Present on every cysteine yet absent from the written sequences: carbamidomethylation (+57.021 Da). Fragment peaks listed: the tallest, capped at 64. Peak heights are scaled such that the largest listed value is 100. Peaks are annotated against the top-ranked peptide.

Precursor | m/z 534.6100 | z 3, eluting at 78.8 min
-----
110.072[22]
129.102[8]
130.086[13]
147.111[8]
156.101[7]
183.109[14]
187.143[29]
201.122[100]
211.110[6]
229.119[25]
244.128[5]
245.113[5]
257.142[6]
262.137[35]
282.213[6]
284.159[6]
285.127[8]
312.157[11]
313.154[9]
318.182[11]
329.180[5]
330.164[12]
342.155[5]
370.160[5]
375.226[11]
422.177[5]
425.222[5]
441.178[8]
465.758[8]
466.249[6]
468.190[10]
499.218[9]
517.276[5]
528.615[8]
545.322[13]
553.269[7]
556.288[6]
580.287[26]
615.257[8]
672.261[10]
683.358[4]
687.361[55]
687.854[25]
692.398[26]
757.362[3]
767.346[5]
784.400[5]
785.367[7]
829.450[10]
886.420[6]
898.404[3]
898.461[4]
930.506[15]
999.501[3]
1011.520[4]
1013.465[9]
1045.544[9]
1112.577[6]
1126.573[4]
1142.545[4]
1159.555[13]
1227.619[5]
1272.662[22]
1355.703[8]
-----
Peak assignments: 110.072 immonium H | 129.102 y1-H2O+ | 130.086 y1-NH3+ | 147.111 y1+ | 201.122 a2+ | 211.110 b2-H2O+ | 229.119 b2+ | 244.128 y2-H2O+ | 245.113 y2-NH3+ | 262.137 y2+ | 312.157 b3-H2O+ | 318.182 int FGL | 329.180 int TLN | 330.164 b3+ | 342.155 int HFG | 375.226 y3+ | 465.758 y8++ | 528.615 prec-H2O+++ | 545.322 y5+ | 580.287 y10++ | 687.361 y12++ | 692.398 y6+ | 829.450 y7+ | 930.506 y8+ | 1045.544 y9+ | 1142.545 y10-NH3+ | 1159.555 y10+ | 1227.619 b11+ | 1272.662 y11+ | 1355.703 y12-H2O+
Leading candidate: DLTLNDTHFGLIDK
Estimated confidence: firm, 99%
Precursor error: -0.9 ppm; Share of listed intensity explained: 66%; Measured neutral mass: 1600.808 Da

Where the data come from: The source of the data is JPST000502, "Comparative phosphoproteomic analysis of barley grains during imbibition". Recorded for this sample: organism: Hordeum vulgare; strain: Golden Promise; material: embryo; extract: phosphopeptide enrichment (HAMMOC, titania). Enzymatic digestion was performed using trypsin. Instrument: TripleTOF 5600.